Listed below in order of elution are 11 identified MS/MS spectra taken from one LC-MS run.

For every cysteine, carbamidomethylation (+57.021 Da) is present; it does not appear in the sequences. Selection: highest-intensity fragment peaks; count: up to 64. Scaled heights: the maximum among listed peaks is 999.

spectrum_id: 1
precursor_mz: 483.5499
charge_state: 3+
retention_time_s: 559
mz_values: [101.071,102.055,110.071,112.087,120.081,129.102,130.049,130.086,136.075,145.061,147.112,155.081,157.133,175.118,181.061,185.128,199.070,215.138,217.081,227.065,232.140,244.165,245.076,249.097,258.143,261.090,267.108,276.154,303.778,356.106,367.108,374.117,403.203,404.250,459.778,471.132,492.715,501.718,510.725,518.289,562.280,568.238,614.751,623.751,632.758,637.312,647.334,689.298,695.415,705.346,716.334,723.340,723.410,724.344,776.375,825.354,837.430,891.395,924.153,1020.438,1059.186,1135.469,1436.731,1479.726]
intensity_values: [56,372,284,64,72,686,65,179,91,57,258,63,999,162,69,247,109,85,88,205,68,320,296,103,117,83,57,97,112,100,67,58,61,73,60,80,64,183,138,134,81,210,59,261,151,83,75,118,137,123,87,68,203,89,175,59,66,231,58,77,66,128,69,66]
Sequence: ALEDEDEENKEK
How sure: high
Explained intensity: 61%
Cleavages seen: 11 of 11
Labelled peaks: 157.13 [a2+] | 129.10 [y1-H2O+] | 102.06 [immonium E] | 245.08 [internal-ED] | 623.75 [y10-H2O++] | 147.11 [y1+] | 185.13 [b2+] | 891.40 [y7+] | 568.24 [y9++] | 227.07 [internal-ED-H2O] | 501.72 [y8-H2O++] | 130.09 [y1-NH3+] | 776.38 [y6+] | 632.76 [y10++] | 510.73 [y8++] | 518.29 [y4+] | 1135.47 [y9+] | 689.30 [y11++] | 258.14 [y2-H2O+] | 356.11 [internal-EDE-H2O] | 276.15 [y2+] | 217.08 [internal-ED-CO] | 1020.44 [y8+] | 647.33 [y5+] | 404.25 [y3+] | 374.12 [internal-EDE]

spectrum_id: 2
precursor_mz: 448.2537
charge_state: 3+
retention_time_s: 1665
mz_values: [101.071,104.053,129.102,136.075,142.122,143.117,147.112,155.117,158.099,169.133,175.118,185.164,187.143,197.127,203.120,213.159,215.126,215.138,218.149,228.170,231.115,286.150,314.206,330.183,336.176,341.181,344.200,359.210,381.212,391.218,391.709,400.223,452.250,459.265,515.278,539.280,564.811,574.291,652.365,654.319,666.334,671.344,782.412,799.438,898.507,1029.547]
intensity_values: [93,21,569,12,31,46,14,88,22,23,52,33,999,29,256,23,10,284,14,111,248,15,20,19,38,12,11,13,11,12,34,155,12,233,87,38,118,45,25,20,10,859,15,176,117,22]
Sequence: TLVMVKPDGVQR
How sure: high
Explained intensity: 82%
Cleavages seen: 8 of 11
Labelled peaks: 187.14 [a2+] | 671.34 [y6+] | 215.14 [b2+] | 203.12 [internal-VM-CO] | 231.12 [internal-VM] | 459.27 [y4+] | 799.44 [y7+] | 400.22 [y7++] | 564.81 [y10++] | 898.51 [y8+] | 228.17 [internal-VK] | 101.07 [immonium Q] | 515.28 [y9++] | 175.12 [y1+] | 574.29 [y5+] | 336.18 [y6++] | 391.71 [y7-NH3++] | 185.16 [internal-LV-CO] | 197.13 [b2-H2O+] | 213.16 [internal-LV] | 1029.55 [y9+] | 104.05 [immonium M] | 314.21 [b3+] | 654.32 [y6-NH3+] | 330.18 [internal-VMV] | 286.15 [y2-NH3+] | 782.41 [y7-NH3+] | 359.21 [internal-MVK] | 391.22 [y7-H2O++] | 341.18 [internal-KPD] | 344.20 [internal-LVM]

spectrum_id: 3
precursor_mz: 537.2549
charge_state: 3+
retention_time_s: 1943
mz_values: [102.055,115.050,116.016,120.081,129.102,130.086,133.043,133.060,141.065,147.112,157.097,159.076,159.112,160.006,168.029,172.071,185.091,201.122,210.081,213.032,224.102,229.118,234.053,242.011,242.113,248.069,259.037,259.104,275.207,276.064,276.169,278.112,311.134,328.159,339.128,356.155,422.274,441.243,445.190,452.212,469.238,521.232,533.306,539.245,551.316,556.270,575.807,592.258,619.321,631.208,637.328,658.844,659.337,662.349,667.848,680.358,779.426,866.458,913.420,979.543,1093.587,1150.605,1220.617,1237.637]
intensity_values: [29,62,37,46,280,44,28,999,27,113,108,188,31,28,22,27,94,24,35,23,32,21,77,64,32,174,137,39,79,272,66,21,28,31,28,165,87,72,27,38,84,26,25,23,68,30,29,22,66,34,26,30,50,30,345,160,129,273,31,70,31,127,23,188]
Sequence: DCPSGNLSVEEFKK
How sure: high
Explained intensity: 63%
Cleavages seen: 12 of 13
Labelled peaks: 667.85 [y12++] | 129.10 [y1-H2O+] | 866.46 [y7+] | 276.06 [b2+] | 1237.64 [y11+] | 248.07 [a2+] | 356.16 [internal-PSGN] | 680.36 [y5+] | 779.43 [y6+] | 1150.61 [y10+] | 147.11 [y1+] | 157.10 [internal-PS-CO] | 185.09 [internal-PS] | 422.27 [y3+] | 469.24 [internal-PSGNL] | 275.21 [y2+] | 979.54 [y8+] | 551.32 [y4+] | 619.32 [y11++] | 276.17 [internal-FK] | 659.34 [y12-NH3++] | 120.08 [immonium F] | 130.09 [y1-NH3+] | 259.10 [internal-SGN] | 631.21 [b6+] | 224.10 [internal-PSG-H2O] | 242.11 [internal-PSG] | 1093.59 [y9+] | 556.27 [internal-PSGNLS] | 658.84 [y12-H2O++] | 662.35 [y5-H2O+] | 575.81 [y10++] | 102.06 [immonium E] | 133.04 [immonium C(cam)] | 172.07 [internal-GN] | 445.19 [internal-SVEE] | 533.31 [y4-H2O+] | 201.12 [internal-LS] | 1220.62 [y11-NH3+] | 229.12 [internal-VE]

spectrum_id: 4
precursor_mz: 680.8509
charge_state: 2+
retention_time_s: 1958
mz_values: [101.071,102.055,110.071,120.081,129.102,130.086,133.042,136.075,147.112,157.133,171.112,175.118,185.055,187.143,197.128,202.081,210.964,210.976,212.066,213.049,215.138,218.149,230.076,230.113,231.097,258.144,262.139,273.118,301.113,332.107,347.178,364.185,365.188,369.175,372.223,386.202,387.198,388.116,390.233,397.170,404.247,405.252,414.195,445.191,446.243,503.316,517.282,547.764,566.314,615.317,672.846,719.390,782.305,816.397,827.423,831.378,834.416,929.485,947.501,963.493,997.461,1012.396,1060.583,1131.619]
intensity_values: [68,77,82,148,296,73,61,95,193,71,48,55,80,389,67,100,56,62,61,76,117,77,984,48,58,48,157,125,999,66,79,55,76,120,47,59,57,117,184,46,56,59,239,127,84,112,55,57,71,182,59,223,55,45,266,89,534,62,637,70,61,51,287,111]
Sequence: DNALLDSEIKDK
How sure: high
Explained intensity: 64%
Cleavages seen: 9 of 11
Labelled peaks: 301.11 [b3+] | 230.08 [b2+] | 947.50 [y8+] | 834.42 [y7+] | 129.10 [y1-H2O+] | 1060.58 [y9+] | 414.20 [b4+] | 719.39 [y6+] | 147.11 [y1+] | 390.23 [y3+] | 262.14 [y2+] | 445.19 [internal-LDSE] | 273.12 [a3+] | 503.32 [y4+] | 1131.62 [y10+] | 202.08 [a2+] | 102.06 [immonium E] | 213.05 [b2-NH3+] | 130.09 [y1-NH3+] | 566.31 [y10++] | 332.11 [internal-DSE] | 929.49 [y8-H2O+] | 212.07 [b2-H2O+] | 386.20 [a4+] | 372.22 [y3-H2O+] | 397.17 [b4-NH3+]

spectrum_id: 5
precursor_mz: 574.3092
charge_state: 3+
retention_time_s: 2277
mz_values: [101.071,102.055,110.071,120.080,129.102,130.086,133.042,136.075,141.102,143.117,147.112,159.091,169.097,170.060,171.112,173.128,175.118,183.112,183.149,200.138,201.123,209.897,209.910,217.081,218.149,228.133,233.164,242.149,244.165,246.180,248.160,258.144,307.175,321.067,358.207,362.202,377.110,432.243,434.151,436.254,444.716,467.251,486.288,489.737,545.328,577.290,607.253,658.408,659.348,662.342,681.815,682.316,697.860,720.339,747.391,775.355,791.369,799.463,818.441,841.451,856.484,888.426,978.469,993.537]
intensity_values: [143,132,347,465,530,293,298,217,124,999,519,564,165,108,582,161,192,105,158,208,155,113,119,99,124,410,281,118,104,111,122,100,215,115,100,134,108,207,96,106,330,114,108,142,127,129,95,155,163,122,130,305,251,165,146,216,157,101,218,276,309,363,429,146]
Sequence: GGIVAAVCHGPAGIVNTK
How sure: high
Explained intensity: 30%
Cleavages seen: 10 of 17
Labelled peaks: 129.10 [y1-H2O+] | 147.11 [y1+] | 228.13 [b3+] | 110.07 [immonium H] | 856.48 [y9+] | 133.04 [immonium C(cam)] | 130.09 [y1-NH3+] | 697.86 [y14++] | 200.14 [a3+] | 747.39 [y15++] | 993.54 [y10+] | 362.20 [y3+] | 577.29 [y11++] | 248.16 [y2+] | 662.34 [y13++] | 242.15 [internal-VAA] | 799.46 [y8+]
Probably mixed in: AVCCLIGEVK [z=2] - 171.11 [b2+] | 246.18 [y2+] | 432.24 [y4+] | 545.33 [y5+] | 658.41 [y6+] | 818.44 [y7+] | 978.47 [y8+]

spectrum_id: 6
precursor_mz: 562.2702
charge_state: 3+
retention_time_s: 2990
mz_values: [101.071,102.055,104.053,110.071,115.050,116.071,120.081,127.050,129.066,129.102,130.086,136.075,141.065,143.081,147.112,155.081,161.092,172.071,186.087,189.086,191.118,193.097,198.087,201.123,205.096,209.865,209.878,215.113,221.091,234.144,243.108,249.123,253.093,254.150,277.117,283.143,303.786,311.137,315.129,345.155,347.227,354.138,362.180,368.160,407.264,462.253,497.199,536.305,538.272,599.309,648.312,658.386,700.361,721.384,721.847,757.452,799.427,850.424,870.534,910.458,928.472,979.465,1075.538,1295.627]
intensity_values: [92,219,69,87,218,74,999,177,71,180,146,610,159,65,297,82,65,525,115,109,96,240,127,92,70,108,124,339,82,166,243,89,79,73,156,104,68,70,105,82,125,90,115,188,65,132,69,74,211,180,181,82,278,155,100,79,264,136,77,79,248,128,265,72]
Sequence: GGGAFGYFEVTHDISK
How sure: high
Explained intensity: 76%
Cleavages seen: 13 of 15
Labelled peaks: 120.08 [immonium F] | 136.08 [immonium Y] | 172.07 [b3+] | 215.11 [a4+] | 147.11 [y1+] | 700.36 [y6+] | 1075.54 [y9+] | 799.43 [y7+] | 928.47 [y8+] | 243.11 [b4+] | 193.10 [internal-GY-CO] | 102.06 [immonium E] | 115.05 [b2+] | 538.27 [y9++] | 368.16 [internal-FGY] | 648.31 [y11++] | 129.10 [y1-H2O+] | 599.31 [y5+] | 234.14 [y2+] | 277.12 [internal-FE] | 130.09 [y1-NH3+] | 462.25 [y4+] | 347.23 [y3+] | 186.09 [internal-GGA] | 283.14 [internal-YF-CO] | 721.85 [y12++] | 201.12 [internal-VT] | 101.07 [internal-GA-CO] | 354.14 [internal-THD] | 249.12 [internal-FE-CO] | 110.07 [immonium H] | 221.09 [internal-GY] | 910.46 [y8-H2O+] | 253.09 [internal-HD] | 1295.63 [y11+] | 129.07 [internal-GA] | 311.14 [internal-YF] | 205.10 [internal-FG] | 497.20 [internal-GYFE]

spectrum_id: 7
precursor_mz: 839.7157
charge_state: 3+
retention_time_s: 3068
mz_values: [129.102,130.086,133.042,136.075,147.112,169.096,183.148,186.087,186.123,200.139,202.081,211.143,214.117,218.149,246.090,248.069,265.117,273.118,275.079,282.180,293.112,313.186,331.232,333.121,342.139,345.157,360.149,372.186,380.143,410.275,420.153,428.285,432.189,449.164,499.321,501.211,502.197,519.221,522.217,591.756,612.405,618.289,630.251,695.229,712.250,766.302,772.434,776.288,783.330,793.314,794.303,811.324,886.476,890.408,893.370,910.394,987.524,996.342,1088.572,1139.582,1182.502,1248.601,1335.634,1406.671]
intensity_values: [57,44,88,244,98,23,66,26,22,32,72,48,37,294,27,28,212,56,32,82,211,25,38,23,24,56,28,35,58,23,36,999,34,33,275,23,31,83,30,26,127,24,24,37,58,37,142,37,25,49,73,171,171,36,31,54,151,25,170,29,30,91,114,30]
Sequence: YESSMNVVSNASCTTNCLAPIAK
How sure: high
Explained intensity: 92%
Cleavages seen: 18 of 22
Labelled peaks: 428.29 [y4+] | 218.15 [y2+] | 499.32 [y5+] | 136.08 [immonium Y] | 265.12 [a2+] | 293.11 [b2+] | 811.32 [b7+] | 886.48 [y8+] | 1088.57 [y10+] | 987.52 [y9+] | 772.43 [y7+] | 612.41 [y6+] | 1335.63 [y12+] | 147.11 [y1+] | 1248.60 [y11+] | 133.04 [immonium C(cam)] | 282.18 [internal-LAP] | 794.30 [b7-NH3+] | 202.08 [internal-SN] | 183.15 [internal-PI-CO] | 712.25 [b6+] | 380.14 [b3+] | 129.10 [y1-H2O+] | 345.16 [internal-MNV] | 273.12 [internal-SNA] | 910.39 [b8+] | 793.31 [b7-H2O+] | 211.14 [internal-PI] | 130.09 [y1-NH3+] | 331.23 [y3+] | 695.23 [b6-NH3+] | 214.12 [internal-NV] | 420.15 [internal-SSMN] | 372.19 [internal-VSNA] | 432.19 [internal-SMNV] | 449.16 [b4-H2O+] | 275.08 [internal-NC] | 200.14 [y2-H2O+] | 893.37 [b8-NH3+] | 1406.67 [y13+] | 1182.50 [b11+] | 248.07 [internal-SC] | 360.15 [internal-SNAS] | 246.09 [internal-MN] | 186.09 [internal-NA] | 313.19 [internal-NVV] | 783.33 [a7+] | 333.12 [internal-SMN] | 169.10 [internal-AP] | 410.28 [y4-H2O+] | 186.12 [internal-NV-CO]

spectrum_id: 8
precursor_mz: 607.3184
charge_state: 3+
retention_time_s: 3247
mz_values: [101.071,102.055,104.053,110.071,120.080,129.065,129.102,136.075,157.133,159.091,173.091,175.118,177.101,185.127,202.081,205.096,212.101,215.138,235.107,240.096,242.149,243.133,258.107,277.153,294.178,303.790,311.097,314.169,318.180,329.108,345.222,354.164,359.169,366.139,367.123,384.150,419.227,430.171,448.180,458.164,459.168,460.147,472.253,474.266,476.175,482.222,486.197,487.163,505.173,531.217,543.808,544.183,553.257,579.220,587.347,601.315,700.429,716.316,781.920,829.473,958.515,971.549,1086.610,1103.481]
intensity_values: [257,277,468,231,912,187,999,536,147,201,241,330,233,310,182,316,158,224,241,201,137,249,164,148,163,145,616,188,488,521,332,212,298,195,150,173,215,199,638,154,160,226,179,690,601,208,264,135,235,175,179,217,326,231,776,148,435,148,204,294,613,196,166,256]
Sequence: QELEAYKEEIIEAVR
How sure: high
Explained intensity: 37%
Cleavages seen: 9 of 14
Labelled peaks: 587.35 [y5+] | 474.27 [y4+] | 958.52 [y8+] | 136.08 [immonium Y] | 700.43 [y6+] | 345.22 [y3+] | 175.12 [y1+] | 553.26 [b5-H2O+] | 829.47 [y7+] | 102.06 [immonium E] | 101.07 [a1+] | 1103.48 [b9-NH3+] | 354.16 [b3-NH3+] | 482.22 [b4-H2O+] | 781.92 [y13++] | 240.10 [b2-H2O+] | 314.17 [internal-LEA] | 543.81 [y9++] | 1086.61 [y9+] | 258.11 [b2+] | 294.18 [y5++] | 601.32 [precursor-H2O+++] | 716.32 [b6-H2O+]

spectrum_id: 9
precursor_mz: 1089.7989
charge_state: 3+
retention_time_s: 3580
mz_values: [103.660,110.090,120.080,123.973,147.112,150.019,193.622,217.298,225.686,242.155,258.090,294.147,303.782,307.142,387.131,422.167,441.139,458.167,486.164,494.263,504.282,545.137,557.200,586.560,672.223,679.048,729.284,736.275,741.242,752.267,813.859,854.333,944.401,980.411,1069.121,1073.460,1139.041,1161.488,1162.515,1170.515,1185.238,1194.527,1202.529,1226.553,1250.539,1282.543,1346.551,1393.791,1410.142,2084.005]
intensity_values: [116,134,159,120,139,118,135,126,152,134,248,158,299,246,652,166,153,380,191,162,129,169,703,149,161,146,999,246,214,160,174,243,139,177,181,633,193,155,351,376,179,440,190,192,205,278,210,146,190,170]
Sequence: CPEAMFQPSFLGM[Oxidation]ESAGIHETCYNSIM[Oxidation]K
How sure: fairly high
Explained intensity: 24%
Cleavages seen: 11 of 27
Labelled peaks: 387.13 [b3+] | 458.17 [b4+] | 258.09 [b2+] | 736.28 [b6+] | 1202.53 [y21++] | 980.41 [y17++] | 813.86 [y14++] | 494.26 [y4+] | 120.08 [immonium F] | 294.15 [y2+] | 1161.49 [y9+] | 147.11 [y1+]

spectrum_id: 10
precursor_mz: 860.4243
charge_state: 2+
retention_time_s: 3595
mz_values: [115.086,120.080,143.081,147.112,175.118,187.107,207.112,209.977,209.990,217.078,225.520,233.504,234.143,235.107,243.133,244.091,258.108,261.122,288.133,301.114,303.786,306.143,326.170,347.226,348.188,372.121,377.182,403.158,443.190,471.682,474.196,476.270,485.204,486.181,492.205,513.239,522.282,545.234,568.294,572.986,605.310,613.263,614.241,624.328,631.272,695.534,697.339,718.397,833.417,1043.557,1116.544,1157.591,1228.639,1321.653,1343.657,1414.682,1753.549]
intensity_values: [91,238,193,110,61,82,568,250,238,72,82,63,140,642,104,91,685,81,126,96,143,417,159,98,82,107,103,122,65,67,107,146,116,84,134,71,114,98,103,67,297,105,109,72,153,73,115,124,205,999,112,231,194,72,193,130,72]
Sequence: SFAADANPIDIEELSK
How sure: high
Explained intensity: 72%
Cleavages seen: 13 of 15
Labelled peaks: 1043.56 [y9+] | 258.11 [internal-AAD] | 235.11 [b2+] | 207.11 [a2+] | 306.14 [b3+] | 605.31 [y5+] | 120.08 [immonium F] | 1157.59 [y10+] | 833.42 [y7+] | 1228.64 [y11+] | 1343.66 [y12+] | 143.08 [internal-AA] | 326.17 [internal-PID] | 476.27 [y4+] | 234.14 [y2+] | 492.21 [b5+] | 1414.68 [y13+] | 288.13 [b3-H2O+] | 718.40 [y6+] | 697.34 [internal-PIDIEE] | 522.28 [y9++] | 147.11 [y1+] | 474.20 [b5-H2O+] | 243.13 [internal-IE] | 377.18 [b4+] | 568.29 [internal-PIDIE] | 545.23 [b6-H2O+] | 347.23 [y3+] | 301.11 [internal-DAN] | 115.09 [internal-AA-CO]

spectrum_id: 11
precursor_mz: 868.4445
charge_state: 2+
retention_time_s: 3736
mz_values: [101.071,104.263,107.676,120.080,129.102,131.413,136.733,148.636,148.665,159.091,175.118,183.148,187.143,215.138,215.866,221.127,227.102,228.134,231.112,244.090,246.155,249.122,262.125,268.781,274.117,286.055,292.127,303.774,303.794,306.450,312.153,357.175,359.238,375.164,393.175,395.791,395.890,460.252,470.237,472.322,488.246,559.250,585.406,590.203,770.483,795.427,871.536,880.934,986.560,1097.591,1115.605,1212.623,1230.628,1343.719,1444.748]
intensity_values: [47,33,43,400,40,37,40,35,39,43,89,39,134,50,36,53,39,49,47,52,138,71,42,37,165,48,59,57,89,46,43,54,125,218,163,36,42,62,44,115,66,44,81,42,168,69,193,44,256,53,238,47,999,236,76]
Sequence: GSFTIDEDTGQILLAR
How sure: high
Explained intensity: 76%
Cleavages seen: 12 of 15
Labelled peaks: 1230.63 [y11+] | 120.08 [immonium F] | 986.56 [y9+] | 1115.61 [y10+] | 1343.72 [y12+] | 375.16 [b4-H2O+] | 871.54 [y8+] | 770.48 [y7+] | 274.12 [b3-H2O+] | 393.18 [b4+] | 246.16 [y2+] | 187.14 [internal-TI-CO] | 359.24 [y3+] | 472.32 [y4+] | 175.12 [y1+] | 585.41 [y5+] | 1444.75 [y13+] | 249.12 [internal-FT] | 488.25 [b5-H2O+] | 292.13 [b3+] | 221.13 [internal-FT-CO] | 1097.59 [y10-H2O+] | 215.14 [internal-TI] | 231.11 [internal-FT-H2O] | 101.07 [immonium Q] | 1212.62 [y11-H2O+]

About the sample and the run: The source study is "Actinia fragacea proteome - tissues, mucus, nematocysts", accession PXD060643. organism=Actinia fragacea. Sample conditions: extract: SDT buffer protein extract, trypsin digest. Protein digestion was performed with trypsin. Recorded with HCD fragmentation (instrument: Q Exactive HF).